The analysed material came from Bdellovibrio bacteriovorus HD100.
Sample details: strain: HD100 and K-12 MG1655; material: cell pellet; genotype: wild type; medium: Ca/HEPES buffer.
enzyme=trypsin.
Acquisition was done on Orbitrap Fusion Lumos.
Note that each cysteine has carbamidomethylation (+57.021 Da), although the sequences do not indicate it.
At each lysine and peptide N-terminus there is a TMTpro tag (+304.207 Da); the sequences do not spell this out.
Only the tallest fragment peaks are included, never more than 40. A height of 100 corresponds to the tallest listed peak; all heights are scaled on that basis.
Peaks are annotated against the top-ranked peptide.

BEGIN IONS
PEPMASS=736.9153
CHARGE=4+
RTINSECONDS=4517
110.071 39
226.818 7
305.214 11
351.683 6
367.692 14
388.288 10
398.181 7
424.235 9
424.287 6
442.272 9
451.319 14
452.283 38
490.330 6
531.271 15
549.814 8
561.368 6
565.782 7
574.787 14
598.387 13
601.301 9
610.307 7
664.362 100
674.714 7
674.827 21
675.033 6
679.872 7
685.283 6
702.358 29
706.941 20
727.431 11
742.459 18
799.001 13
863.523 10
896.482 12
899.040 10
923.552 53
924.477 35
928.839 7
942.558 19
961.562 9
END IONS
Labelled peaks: {"110.071": "immonium H", "305.214": "whole tag", "398.181": "PYH internal", "424.287": "a1", "451.319": "y1", "452.283": "b1", "490.330": "GK internal", "531.271": "b6(2+)", "561.368": "AGK internal", "565.782": "b7-H2O(2+)", "574.787": "b7(2+)", "598.387": "y2", "601.301": "b8-H2O(2+)", "610.307": "b8(2+)", "664.362": "b3", "674.827": "b9(2+)", "706.941": "y7(2+)", "727.431": "y3", "742.459": "y8(2+)", "799.001": "y9(2+)", "863.523": "y10(2+)", "896.482": "a5", "899.040": "y11(2+)", "923.552": "y5", "924.477": "b5", "942.558": "y12(2+)"}
Possible peptides:
#1 FPDPYHSAELAGKPVEFK, probability 0.99
PTMs: only the fixed ones
Formula: C120[13C]21H213N25[15N]6O36
Bond coverage: 13 of 17
Protein's organism: Bdellovibrio bacteriovorus
Order not shown by the fragments: P2-D3, P4-Y5, G12-K13, P14-V15